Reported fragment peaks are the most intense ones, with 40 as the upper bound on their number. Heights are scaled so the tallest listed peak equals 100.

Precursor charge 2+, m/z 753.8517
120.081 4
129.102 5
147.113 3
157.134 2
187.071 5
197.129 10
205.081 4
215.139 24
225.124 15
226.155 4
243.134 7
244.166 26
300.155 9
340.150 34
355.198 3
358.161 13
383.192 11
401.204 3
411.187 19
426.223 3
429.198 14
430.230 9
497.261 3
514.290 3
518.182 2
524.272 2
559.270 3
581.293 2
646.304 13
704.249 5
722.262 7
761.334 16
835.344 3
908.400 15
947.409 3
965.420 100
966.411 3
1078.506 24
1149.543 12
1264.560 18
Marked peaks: y1+ at 147.113 | y2+ at 244.166 | y4+ at 430.230 | y5+ at 559.270 | y6+ at 646.304 | y7+ at 761.334 | y8+ at 908.400 | y9+ at 965.420 | y10+ at 1078.506 | y11+ at 1149.543 | y12+ at 1264.560 | b2+ at 243.134 | b3+ at 358.161 | b4+ at 429.198 | y1-H2O+ at 129.102 | y2-H2O+ at 226.155 | y3-H2O+ at 355.198 | y9-H2O+ at 947.409 | b2-H2O+ at 225.124 | b3-H2O+ at 340.150 | b4-H2O+ at 411.187 | b5-H2O+ at 524.272 | b6-H2O+ at 581.293 | a2+ at 215.139 | a4+ at 401.204 | internal DA at 187.071 | internal LDA at 300.155 | imm(F) at 120.081
Best hit: ELDALGFDSEGEPK
How sure: 0.99
Molecular formula: C65H99N15O26
Theoretical neutral mass: 1505.6886 Da
Mass error: +0.2 ppm
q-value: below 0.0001
Source protein: WIBG Mago-binding domain-containing protein (SMACR_02952, A0A8S8ZYI0)
Organism: Sordaria macrospora
Observed mass: 1505.689 Da

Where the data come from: The sample was taken from Sordaria macrospora. Cleaved with trypsin.